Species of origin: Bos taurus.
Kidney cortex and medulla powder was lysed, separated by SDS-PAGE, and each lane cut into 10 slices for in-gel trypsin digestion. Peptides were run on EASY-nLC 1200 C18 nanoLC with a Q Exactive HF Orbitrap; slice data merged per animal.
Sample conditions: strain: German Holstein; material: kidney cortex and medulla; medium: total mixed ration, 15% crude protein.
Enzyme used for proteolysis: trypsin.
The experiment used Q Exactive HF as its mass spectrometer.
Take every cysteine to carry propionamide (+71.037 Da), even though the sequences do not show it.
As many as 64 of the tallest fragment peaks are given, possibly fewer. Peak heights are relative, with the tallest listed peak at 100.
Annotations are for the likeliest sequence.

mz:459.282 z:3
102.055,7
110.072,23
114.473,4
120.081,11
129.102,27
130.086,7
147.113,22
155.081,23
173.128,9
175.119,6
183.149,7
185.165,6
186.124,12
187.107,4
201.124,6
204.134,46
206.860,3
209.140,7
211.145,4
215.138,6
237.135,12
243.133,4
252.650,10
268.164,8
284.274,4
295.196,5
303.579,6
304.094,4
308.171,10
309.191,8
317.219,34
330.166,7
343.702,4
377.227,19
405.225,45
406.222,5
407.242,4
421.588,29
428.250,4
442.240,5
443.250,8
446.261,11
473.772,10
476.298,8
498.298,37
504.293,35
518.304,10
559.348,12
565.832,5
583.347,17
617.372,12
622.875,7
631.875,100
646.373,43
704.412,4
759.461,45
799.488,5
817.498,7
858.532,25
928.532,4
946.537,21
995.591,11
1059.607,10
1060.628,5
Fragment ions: 147.113 -> y1, 204.134 -> y2, 317.219 -> y3, 446.261 -> y4, 559.348 -> y5, 646.373 -> y6, 759.461 -> y7, 858.532 -> y8, 995.591 -> y9, 498.298 -> y9 2+, 583.347 -> y11 2+, 631.875 -> y12 2+, 421.588 -> y12 3+, 211.145 -> b2, 268.164 -> b3, 518.304 -> b5, 617.372 -> b6, 309.191 -> b6 2+, 817.498 -> b8, 1059.607 -> b10, 129.102 -> y1-H2O, 130.086 -> y1-NH3, 186.124 -> y2-H2O, 187.107 -> y2-NH3, 428.250 -> y4-H2O, 622.875 -> y12-H2O 2+, 799.488 -> b8-H2O, 183.149 -> a2, 155.081 -> internal PG, 173.128 -> internal LS-CO, 201.124 -> internal LS, 209.140 -> internal HV-CO, 215.138 -> internal LE-CO, 237.135 -> internal HV, 243.133 -> internal LE, 308.171 -> internal GIH, 330.166 -> internal SLE, 405.225 -> internal PGIH, 407.242 -> internal GIHV, 443.250 -> internal LSLE, 504.293 -> internal PGIHV, 102.055 -> Imm-E, 110.072 -> Imm-H
Peptide: IPGIHVLSLEIGK
Reliability: firm, 99%
Elemental formula: C64H110N16O17; Monoisotopic mass: 1374.8235 Da; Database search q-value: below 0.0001; Protein match: Palmitoyl-protein thioesterase 1 (PPT1, P45478); Taxon: Bos taurus; Neutral mass: 1374.824 Da; Order not shown by the fragments: none